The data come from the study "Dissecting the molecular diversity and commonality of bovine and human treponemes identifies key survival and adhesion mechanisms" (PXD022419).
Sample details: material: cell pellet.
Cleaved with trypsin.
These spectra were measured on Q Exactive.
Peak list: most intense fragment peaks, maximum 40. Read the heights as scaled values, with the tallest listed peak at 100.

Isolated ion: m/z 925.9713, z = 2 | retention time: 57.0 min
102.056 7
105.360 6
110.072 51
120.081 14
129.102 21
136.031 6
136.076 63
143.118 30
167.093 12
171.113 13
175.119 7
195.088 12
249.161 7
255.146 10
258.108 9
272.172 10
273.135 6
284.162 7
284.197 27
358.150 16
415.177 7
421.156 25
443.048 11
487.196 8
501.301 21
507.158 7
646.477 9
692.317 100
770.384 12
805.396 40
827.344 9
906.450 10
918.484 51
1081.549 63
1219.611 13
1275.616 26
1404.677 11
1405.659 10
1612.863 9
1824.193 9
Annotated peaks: 102.056 imm. E | 110.072 imm. H | 136.076 imm. Y | 143.118 a2+ | 167.093 internal GH-CO | 171.113 b2+ | 175.119 y1+ | 195.088 internal GH | 255.146 y2-NH3+ | 272.172 y2+ | 284.197 b3+ | 358.150 internal GHY | 415.177 y3-NH3+ | 421.156 internal PYC(cam) | 487.196 internal YEGH | 692.317 y5+ | 770.384 b7+ | 805.396 y6+ | 918.484 y7+ | 1081.549 y8+ | 1404.677 y11+
Candidate sequences:
  GLLYEGHYILPYC(cam)PR (99%)
Mods: carbamidomethylation on C13
Chemical formula: C87H127N21O22S
Theoretical neutral mass: 1849.9185 Da
Share of listed intensity explained: 73%
Bonds covered: 9 of 14
Measured neutral mass: 1849.928 Da